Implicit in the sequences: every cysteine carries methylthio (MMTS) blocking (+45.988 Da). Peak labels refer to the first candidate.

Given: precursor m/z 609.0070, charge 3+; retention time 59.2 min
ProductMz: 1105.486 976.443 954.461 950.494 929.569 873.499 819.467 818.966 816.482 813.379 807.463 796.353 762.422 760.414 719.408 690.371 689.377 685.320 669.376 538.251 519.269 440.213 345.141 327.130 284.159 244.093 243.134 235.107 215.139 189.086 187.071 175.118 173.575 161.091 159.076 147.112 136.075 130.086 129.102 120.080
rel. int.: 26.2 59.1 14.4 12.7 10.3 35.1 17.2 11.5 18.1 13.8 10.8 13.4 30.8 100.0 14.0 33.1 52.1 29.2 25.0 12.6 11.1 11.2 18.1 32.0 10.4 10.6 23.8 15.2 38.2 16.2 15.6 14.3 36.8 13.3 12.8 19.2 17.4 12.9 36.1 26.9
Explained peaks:
* 147.112 = y1
* 816.482 = y7
* 929.569 = y8
* 669.376 = y12 2+
* 762.422 = y14 2+
* 818.966 = y15 2+
* 189.086 = b2
* 129.102 = y1-H2O
* 130.086 = y1-NH3
* 284.159 = b3-H2O
* 161.091 = a2
* 819.467 = y15 2+ isotope
Sequence: STLSVGVDHLALDEIKK
Confidence in the match: good
Modified residues: none
Matched intensity: 24%
Backbone bonds with an ion: 6 of 16
Species: Mus musculus
Measured neutral mass: 1823.999 Da
Cleavage: one end was not made by the enzyme
Order not fixed by the main ion series: S1-T2, S4-V5, G6-H9, A11-K16

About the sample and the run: The sample derives from Mus musculus. Recorded for this sample: material: lacrimal gland; strain: BALB/c; health: healthy control; time: 38 weeks of age; extract: urea lysate, S-Trap tryptic digest. The proteins had been digested by trypsin. Instrument: Orbitrap Fusion ETD (fragmentation by HCD).